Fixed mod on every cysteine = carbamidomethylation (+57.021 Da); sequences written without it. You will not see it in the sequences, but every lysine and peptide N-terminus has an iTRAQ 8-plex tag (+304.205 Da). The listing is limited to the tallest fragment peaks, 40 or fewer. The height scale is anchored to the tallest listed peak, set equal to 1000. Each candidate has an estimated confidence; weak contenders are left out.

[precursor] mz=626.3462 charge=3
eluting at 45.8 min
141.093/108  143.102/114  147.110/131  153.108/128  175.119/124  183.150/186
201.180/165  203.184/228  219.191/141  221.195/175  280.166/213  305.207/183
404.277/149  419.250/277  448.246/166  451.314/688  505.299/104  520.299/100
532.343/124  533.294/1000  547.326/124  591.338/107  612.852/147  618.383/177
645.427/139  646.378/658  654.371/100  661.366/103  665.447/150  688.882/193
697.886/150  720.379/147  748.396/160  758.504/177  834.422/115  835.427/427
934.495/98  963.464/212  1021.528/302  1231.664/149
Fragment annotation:
- y1+, 175.119
- y4+, 448.246
- y5+, 547.326
- y6+, 661.366
- y7+, 748.396
- y8+, 835.427
- y9+, 934.495
- y10+, 1021.528
- y12+, 1231.664
- b1+, 419.250
- b2+, 533.294
- b3+, 646.378
- a2+, 505.299
- a3+, 618.383
Matches:
#1 NNLPISVSSNVSVSR 0.99
Explained intensity: 46% | Order taken from the database: P4-I5, S12-S14
Another precursor seems to contribute: TNAENEFVTIK/3 at m/z 625.35, with b3+ 591.338, y3+ 665.447, b4+ 720.379, b5+ 834.422, b6+ 963.464

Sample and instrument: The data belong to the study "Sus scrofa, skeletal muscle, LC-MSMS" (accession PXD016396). Organism of origin: Sus scrofa domesticus. Conditions of this sample: run type: fraction series; strain: Duroc x Landrace x Large White crossbred; material: longissimus dorsi skeletal muscle; multiplexed diets: control (1.31% lysine), lysine deficiency (0.83% lysine), lysine rescue, pooled reference; fraction: 10. The digestion used trypsin. Fragmentation was carried out by HCD, with Orbitrap Fusion as the instrument.